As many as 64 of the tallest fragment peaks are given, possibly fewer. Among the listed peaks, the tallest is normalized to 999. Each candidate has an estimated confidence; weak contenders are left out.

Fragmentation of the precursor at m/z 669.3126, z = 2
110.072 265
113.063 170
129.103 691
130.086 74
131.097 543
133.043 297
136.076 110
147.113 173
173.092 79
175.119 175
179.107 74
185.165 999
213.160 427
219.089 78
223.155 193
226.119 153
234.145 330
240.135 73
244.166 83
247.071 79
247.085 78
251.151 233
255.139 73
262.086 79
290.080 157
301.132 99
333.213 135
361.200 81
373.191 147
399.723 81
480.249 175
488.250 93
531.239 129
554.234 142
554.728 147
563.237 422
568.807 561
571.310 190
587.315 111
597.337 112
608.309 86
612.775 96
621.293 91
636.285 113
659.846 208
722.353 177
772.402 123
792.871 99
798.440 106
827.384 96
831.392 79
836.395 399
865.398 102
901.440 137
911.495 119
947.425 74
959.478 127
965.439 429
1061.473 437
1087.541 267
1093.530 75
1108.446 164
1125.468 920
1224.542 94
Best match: IVC[Carbamidomethyl]ENNQM[Oxidation]VSK - confident, 99%
Calculated mass: 1336.6115 Da
Precursor mass error: -0.7 ppm
Ions assigned: y1-H2O (129.103), y1-NH3 (130.086), immonium C(cam) (133.043), y1 (147.113), a2 (185.165), b2 (213.160), y2 (234.145), int C[Carbamidomethyl]E-CO (262.086), int C[Carbamidomethyl]E (290.080), y3 (333.213), b3 (373.191), y4 (480.249), y9-CH4SO^2 (531.239), y9-H2O^2 (554.234), y9-NH3^2 (554.728), y9^2 (563.237), y5 (608.309), y10^2 (612.775), y6 (722.353), y7-CH4SO (772.402), y7 (836.395), y8-CH4SO (901.440), y8-H2O (947.425), y8 (965.439), y9-CH4SO (1061.473), y9-NH3 (1108.446), y9 (1125.468), y10 (1224.542)

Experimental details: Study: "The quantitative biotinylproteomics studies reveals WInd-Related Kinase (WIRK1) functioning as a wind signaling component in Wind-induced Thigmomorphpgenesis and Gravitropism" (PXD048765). Taxon: Arabidopsis thaliana. Sample conditions: material: aerial parts; treatment: wind 4 m/s for 5 min; genotype: MKK1-TurboID transgenic. Tandem mass spectra were obtained on Orbitrap Fusion Lumos.